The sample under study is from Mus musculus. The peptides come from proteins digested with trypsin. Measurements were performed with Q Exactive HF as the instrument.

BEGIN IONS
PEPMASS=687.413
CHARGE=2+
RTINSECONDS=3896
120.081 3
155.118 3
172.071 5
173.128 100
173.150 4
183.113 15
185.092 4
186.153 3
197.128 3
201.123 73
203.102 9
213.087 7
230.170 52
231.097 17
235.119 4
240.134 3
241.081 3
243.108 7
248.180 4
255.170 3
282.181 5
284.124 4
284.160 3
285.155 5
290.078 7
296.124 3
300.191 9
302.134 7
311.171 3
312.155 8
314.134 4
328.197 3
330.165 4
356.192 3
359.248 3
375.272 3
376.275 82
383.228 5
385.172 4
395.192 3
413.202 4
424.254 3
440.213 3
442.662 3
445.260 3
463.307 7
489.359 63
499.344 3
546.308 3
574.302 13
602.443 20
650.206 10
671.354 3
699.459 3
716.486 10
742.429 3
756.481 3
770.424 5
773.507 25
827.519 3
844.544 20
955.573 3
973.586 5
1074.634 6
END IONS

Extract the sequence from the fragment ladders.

The neutral mass calculated from the precursor m/z 687.413 and charge 2+ is 1372.811 Da.

y series, read from the C-terminus, starting from water plus a proton (19.018):
y1 376.275: +357.257 = K(+229.16)
y2 489.359: +113.084 = L/I
y3 602.443: +113.084 = L/I
y4 716.486: +114.043 = N
y5 773.507: +57.021 = G
y6 844.544: +71.037 = A
y7 973.586: +129.042 = E
y8 1074.634: +101.048 = T
Gap from the last y ion to MH+: 299.18 = a gap, left open

Series: b; read from: N-terminus; start: a proton (1.007):
b2 201.123: +200.116 = tentatively L/I + S, or T + V, order unknown
b3 300.191: +99.068 = V

What the steps support is [200.116 Da]VTEAGNLLK[TMT6plex]; they leave the rest open. L is written for L/I.

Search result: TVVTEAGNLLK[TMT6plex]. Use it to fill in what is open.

200.116 Da is TV, whose residues add up to 200.116.
The whole peptide comes to 1372.813 Da, against 1372.811 measured.

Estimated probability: 0.99
Matched peaks: y1+ 376.275, y2+ 489.359, y3+ 602.443, y4+ 716.486, y5+ 773.507, y6+ 844.544, y7+ 973.586, y8+ 1074.634, b2+ 201.123, b3+ 300.191, y1-NH3+ 359.248, y4-NH3+ 699.459, y5-NH3+ 756.481, y6-NH3+ 827.519, y7-H2O+ 955.573, b2-H2O+ 183.113, b3-H2O+ 282.181, b4-H2O+ 383.228, a2+ 173.128, int GN 172.071, int TE-CO 203.102, int TE-H2O 213.087, int TE 231.097, int AGN 243.108, int TEA-H2O 284.124, int GNL 285.155, int TEA 302.134, int VTE-H2O 312.155, int VTE 330.165, int AGNL 356.192, tag ion 230.170